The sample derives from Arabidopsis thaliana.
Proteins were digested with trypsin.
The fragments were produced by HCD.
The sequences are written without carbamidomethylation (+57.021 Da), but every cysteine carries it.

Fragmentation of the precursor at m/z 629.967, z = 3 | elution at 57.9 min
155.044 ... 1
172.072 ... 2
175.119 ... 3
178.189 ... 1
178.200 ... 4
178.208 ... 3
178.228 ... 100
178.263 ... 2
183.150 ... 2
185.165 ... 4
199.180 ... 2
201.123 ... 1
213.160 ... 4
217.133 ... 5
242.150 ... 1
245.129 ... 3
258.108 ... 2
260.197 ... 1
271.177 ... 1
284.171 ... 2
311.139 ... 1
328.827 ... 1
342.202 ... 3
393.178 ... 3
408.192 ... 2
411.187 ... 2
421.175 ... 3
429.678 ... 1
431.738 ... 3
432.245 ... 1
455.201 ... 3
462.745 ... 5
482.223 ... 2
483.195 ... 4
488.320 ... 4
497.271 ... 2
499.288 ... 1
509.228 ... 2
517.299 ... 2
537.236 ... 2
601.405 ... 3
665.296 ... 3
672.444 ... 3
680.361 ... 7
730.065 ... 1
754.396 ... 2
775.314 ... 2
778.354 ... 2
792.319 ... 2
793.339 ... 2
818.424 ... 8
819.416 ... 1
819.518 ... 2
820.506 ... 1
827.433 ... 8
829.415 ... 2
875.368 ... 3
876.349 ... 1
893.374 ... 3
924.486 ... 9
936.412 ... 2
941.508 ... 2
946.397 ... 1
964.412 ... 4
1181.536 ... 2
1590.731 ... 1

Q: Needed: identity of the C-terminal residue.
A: K = lysine.

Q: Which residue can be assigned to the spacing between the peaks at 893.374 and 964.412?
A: A difference of 71.038 is observed; it matches alanine (A), residue mass 71.037.

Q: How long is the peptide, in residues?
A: 17 residues.

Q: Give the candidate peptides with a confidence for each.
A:
1. GNSSHPPDTAPFYEQIK - high

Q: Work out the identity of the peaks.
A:
* 924.49 = y7
* 827.43 = y6
* 680.36 = y5
* 462.75 = y7 2+
* 964.41 = b10
* 483.20 = b5
* 421.18 = int. YEQ
* 455.20 = a5
* 875.37 = b9-H2O
* 665.30 = int. PFYEQ
* 893.37 = b9
* 517.30 = y4
* 936.41 = a10
* 482.22 = int. PPDTA
* 537.24 = int. PFYE
* 172.07 = b2
* 411.19 = int. PPDT
* 408.19 = int. PFY
* 946.40 = b10-H2O
* 876.35 = b9-NH3
* 499.29 = y4-H2O
* 260.20 = y2
* 155.04 = b2-NH3

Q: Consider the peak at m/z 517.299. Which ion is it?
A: Ion y4 is the peak at m/z 517.299: the last 4 residues (EQIK), charge 1+.